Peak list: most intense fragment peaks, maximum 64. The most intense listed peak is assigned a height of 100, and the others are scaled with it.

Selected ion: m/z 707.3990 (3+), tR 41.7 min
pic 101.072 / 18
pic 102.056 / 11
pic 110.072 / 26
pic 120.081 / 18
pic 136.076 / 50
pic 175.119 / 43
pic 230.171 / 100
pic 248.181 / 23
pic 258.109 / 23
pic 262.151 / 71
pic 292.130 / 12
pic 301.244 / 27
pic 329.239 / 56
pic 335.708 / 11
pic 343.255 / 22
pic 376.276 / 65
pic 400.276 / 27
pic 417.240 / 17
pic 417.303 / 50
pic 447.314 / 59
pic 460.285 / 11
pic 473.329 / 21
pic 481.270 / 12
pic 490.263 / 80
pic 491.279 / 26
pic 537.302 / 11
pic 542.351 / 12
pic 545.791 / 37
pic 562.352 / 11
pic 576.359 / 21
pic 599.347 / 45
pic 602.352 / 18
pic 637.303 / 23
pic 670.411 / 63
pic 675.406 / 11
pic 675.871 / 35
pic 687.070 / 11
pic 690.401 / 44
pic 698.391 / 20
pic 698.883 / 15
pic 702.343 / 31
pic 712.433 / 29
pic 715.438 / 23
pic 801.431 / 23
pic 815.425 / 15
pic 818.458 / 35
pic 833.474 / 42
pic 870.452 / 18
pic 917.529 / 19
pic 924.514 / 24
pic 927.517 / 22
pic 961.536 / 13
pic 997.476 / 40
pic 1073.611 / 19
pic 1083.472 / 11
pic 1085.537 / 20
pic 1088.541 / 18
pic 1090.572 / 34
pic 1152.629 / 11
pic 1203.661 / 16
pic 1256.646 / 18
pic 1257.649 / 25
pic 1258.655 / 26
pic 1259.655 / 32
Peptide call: (tmt)-VVNQYQELVQNEAK(tmt) (0.99)
Elemental formula: C88[13C]8H156N22[15N]2O29 | Precursor error: +3.4 ppm | Precursor neutral mass: 2119.175 Da | Order not shown by the fragments: V2-N3
Explained peaks:
| m/z | ion |
|---|---|
| 101.072 | imm Q |
| 102.056 | imm E |
| 136.076 | imm Y |
| 230.171 | intact tag |
| 301.244 | a1 |
| 329.239 | b1 |
| 376.276 | y1 |
| 447.314 | y2 |
| 542.351 | b3 |
| 576.359 | y3 |
| 670.411 | b4 |
| 690.401 | y4 |
| 801.431 | y5-NH3 |
| 818.458 | y5 |
| 833.474 | b5 |
| 917.529 | y6 |
| 961.536 | b6 |
| 1090.572 | b7 |
| 1203.661 | b8 |

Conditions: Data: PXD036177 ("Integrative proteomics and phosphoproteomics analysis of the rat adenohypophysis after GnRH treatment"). The analysed material came from Rattus norvegicus. Experimental condition: material: adenohypophysis; multiplexed conditions: negative control and GnRH (gonadorelin) treated. Digestion: trypsin. Recorded with HCD fragmentation (instrument: Q Exactive HF).